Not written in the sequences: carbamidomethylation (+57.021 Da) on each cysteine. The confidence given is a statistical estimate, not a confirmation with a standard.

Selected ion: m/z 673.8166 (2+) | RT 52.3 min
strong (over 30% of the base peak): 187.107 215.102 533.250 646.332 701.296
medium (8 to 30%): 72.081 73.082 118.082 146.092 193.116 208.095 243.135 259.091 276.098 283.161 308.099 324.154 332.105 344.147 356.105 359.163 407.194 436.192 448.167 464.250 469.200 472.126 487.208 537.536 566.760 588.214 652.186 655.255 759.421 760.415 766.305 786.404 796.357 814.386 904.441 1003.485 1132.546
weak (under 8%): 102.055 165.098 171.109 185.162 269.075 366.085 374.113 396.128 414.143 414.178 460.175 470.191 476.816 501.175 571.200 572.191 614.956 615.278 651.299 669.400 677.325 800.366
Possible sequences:
1. DVEDEIIPTCR (75%)
2. DVEEDIIPTCR (25%)
The fragments do not clearly separate these candidates.
Fragment assignments for the leading candidate:
y4 533.25
y5 646.33
b6 701.30
a2 187.11
b2 215.10
b5 588.21
b7 814.39
y6 759.42
y9 1132.55
y8 1003.49
b3 344.15
y3 436.19
y9(2+) 566.76
imm(V) 72.08
b7-H2O 796.36
int. EI 243.14
imm(E) 102.06

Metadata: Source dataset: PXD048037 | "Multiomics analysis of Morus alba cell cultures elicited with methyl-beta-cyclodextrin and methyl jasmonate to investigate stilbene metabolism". Derived from Morus alba. Enzymatic digestion was performed using trypsin. Instrument used: 6550 iFunnel Q-TOF LC/MS. Fragmentation used: CID.